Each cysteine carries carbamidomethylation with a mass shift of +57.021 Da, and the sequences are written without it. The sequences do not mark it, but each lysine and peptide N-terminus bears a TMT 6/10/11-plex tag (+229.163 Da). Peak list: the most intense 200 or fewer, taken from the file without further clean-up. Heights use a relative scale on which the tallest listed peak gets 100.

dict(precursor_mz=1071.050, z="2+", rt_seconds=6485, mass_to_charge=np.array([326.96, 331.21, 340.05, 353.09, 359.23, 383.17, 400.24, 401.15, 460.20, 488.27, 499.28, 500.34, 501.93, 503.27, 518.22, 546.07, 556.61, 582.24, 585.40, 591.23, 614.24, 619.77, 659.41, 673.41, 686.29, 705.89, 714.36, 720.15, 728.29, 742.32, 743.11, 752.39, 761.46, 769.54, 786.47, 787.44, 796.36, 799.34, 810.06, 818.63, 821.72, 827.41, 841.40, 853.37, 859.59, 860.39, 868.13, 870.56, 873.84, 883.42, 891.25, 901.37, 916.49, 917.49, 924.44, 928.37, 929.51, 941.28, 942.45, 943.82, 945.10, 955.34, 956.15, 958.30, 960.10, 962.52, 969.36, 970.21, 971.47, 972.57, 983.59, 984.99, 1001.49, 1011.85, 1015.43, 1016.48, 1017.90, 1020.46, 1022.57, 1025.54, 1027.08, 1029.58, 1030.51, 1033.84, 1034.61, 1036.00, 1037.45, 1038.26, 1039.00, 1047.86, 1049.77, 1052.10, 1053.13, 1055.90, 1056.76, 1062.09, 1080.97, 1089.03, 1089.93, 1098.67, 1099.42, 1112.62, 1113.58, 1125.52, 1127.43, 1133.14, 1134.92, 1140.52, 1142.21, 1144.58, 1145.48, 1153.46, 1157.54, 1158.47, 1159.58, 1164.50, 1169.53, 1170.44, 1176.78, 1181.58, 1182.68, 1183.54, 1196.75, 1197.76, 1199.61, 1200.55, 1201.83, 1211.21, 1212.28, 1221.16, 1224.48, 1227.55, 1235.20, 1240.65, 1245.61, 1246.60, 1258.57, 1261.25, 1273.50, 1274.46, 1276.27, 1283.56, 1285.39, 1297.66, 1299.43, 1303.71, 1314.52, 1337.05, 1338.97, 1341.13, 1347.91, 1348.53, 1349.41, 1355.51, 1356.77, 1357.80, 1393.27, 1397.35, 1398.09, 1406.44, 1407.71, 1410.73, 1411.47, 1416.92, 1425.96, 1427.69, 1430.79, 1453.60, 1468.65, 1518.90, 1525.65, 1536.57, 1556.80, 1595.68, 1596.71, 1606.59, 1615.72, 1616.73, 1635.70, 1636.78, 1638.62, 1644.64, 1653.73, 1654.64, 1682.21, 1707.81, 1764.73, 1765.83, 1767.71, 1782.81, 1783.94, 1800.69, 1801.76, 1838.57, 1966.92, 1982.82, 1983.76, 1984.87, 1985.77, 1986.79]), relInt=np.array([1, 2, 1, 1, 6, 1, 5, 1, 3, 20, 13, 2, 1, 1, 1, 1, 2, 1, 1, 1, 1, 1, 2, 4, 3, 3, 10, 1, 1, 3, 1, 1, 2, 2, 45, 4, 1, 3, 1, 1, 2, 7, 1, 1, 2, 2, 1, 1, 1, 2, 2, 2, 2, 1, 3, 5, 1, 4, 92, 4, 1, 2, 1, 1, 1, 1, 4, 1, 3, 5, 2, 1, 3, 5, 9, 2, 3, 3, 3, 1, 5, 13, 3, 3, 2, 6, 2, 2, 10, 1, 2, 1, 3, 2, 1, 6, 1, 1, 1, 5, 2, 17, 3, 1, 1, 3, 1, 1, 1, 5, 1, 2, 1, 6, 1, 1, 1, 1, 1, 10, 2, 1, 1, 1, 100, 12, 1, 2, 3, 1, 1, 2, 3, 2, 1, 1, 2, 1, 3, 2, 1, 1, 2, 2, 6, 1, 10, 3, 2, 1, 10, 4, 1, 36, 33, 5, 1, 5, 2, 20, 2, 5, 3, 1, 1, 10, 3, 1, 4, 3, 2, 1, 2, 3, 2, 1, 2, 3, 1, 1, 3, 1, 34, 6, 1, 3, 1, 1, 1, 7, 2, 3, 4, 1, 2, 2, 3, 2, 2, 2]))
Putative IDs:
#1 EEPEIDSPGGDIGLSLQR (0.99)
Modified residues: only the fixed ones
Chemical formula: C88[13C]4H150N23[15N]O34
Theoretical neutral mass: 2140.0851 Da
Cleavages seen: 11 of 17
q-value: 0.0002
Protein match: Interferon regulatory factor 1 (IRF1, P10914)
Neutral mass: 2140.085 Da
Residues whose order the peaks leave open: P3-E4, L14-R18
Peak annotations:
1199.61	y12
942.45	b6
786.47	y7
1355.51	b11
1653.73	y16
488.27	b2
1112.62	y11
1029.58	b7
499.28	y10-H2O++
1200.55	y12 M+1
1427.69	y14
714.36	b4
1314.52	y13
1181.58	y12-H2O
1015.43	y10
827.41	b5
1782.81	y17
359.23	b1
1654.64	y16 M+1
1062.09	precursor-H2O++
1410.73	y14-NH3
787.44	y7 M+1
1468.65	b12
673.41	y6
1707.81	b15-H2O
924.44	b6-H2O
460.20	a2
1030.51	b7 M+1
1001.49	a7
686.29	a4
1113.58	y11 M+1
799.34	a5
1240.65	b10
901.37	y8
1525.65	b13
1783.94	y17 M+1
1016.48	y10 M+1

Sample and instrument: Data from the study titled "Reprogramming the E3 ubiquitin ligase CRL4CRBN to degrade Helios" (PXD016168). Sample origin: Homo sapiens. Experimental condition: run type: fraction series; strain: Jurkat; material: cells; health: T-cell acute lymphoblastic leukemia cell line; time: 4 hours; tmt channels: vehicle (DMSO) x3, ALV1 1 µM, ALV2 1 µM; fraction: 4. Proteins were cut into peptides with trypsin. Tandem mass spectra were obtained on Orbitrap Fusion Lumos by means of CID fragmentation. Fragment tolerance: 0.5 m/z.